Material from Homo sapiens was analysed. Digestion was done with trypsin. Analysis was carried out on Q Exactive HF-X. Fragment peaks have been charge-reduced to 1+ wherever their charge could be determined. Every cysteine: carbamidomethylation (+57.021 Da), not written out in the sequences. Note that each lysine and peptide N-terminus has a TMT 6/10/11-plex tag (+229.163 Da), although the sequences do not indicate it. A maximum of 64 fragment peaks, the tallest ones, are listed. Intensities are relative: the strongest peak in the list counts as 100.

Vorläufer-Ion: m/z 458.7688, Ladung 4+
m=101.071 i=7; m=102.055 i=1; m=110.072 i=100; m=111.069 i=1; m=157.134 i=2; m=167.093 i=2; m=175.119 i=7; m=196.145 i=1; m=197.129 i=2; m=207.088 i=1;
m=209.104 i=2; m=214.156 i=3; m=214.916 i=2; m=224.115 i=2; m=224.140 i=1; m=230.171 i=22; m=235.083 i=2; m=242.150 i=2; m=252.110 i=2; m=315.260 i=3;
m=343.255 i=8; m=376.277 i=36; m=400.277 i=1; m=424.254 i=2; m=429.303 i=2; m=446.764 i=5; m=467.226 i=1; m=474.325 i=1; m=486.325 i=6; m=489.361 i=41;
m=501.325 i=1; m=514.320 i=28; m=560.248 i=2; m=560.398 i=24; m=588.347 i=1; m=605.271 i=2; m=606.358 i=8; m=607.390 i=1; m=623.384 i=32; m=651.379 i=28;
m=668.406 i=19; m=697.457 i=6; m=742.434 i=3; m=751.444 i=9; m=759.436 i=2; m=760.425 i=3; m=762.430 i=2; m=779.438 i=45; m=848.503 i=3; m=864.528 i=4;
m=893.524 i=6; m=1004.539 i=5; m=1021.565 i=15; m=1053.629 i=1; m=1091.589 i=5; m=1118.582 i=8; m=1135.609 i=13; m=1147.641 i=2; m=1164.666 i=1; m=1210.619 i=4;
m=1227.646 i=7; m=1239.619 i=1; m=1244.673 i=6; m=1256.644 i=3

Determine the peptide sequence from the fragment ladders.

Precursor record: m/z 458.7688 | charge 4+ | neutral mass 1831.046 Da.

The y series is read from the C-terminus and starts from water plus a proton (19.018):
y1 376.277: +357.259 = K(+229.16)
y2 489.361: +113.084 = L/I
y3 560.398: +71.037 = A
y4 697.457: +137.059 = H
y(n) 1053.629: +356.172 = an unresolved gap
Step from the last y ion to MH+: 778.42 = an unresolved gap

b ions: N-terminus first, starting mass one proton (1.007):
b1 343.255: +342.248 = L/I with the terminal +229.16
b3 514.320: +171.065 = possibly G + N
b4 651.379: +137.059 = H
b5 779.438: +128.059 = Q
b7 1021.565: +242.127 = possibly E + L/I
b8 1135.609: +114.044 = N

Partial sequence: L(171.065 Da)HQ(242.127 Da)NHALK. Read L as L or I.

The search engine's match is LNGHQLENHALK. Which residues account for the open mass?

171.065 = NG (calculated 171.064)
242.127 = LE (calculated 242.127)
Total: 1831.047 Da calculated, 1831.046 Da from the precursor.

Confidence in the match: 0.99
Peaks accounted for: 101.071 imm. Q; 102.055 imm. E; 110.072 imm. H; 209.104 internal HA; 214.156 internal QL-CO; 224.115 internal NH-CO; 230.171 intact tag; 242.150 internal QL; 252.110 internal NH; 315.260 a1; 343.255 b1; 376.277 y1; 429.303 a2; 446.764 b6 2+; 486.325 a3; 489.361 y2; 514.320 b3; 560.398 y3; 623.384 a4; 651.379 b4; 697.457 y4; 751.444 a5; 779.438 b5; 1004.539 b7-NH3; 1021.565 b7; 1053.629 y7; 1118.582 b8-NH3; 1135.609 b8; 1164.666 y8-NH3